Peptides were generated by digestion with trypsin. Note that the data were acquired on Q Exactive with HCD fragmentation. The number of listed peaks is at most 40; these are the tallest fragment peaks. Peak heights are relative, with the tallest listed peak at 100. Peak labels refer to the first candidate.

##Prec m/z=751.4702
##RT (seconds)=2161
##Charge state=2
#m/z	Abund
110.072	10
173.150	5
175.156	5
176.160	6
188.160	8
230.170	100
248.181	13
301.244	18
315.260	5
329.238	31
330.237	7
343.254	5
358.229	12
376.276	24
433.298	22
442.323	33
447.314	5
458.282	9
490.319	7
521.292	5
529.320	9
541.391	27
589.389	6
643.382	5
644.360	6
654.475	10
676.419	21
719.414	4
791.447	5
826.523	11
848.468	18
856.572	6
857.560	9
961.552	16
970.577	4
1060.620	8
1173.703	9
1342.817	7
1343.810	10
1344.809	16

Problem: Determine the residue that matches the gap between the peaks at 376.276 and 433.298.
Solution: The distance between the peaks is 57.022, which fits the residue mass of glycine (G), 57.021.

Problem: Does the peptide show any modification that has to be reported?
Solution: Yes. Reportable: a TMT 6/10/11-plex tag on the N-terminus and a TMT 6/10/11-plex tag on K11.

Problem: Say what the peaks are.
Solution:
- y1, 376.276
- y2, 433.298
- y4, 589.389
- y5, 676.419
- y6, 791.447
- y7, 848.468
- y8, 961.552
- y9, 1060.620
- y10, 1173.703
- b1, 329.238
- b2, 442.323
- b3, 541.391
- b4, 654.475
- b6, 826.523
- b8, 970.577
- a1, 301.244
- cleaved tag, 230.170

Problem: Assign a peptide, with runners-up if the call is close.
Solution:
1. [TMT6plex]-VLVLGDSGVGK[TMT6plex] - 0.99

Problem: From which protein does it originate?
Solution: Rab-like protein 3 (RABL3, Q5HYI8), residues 9 to 19.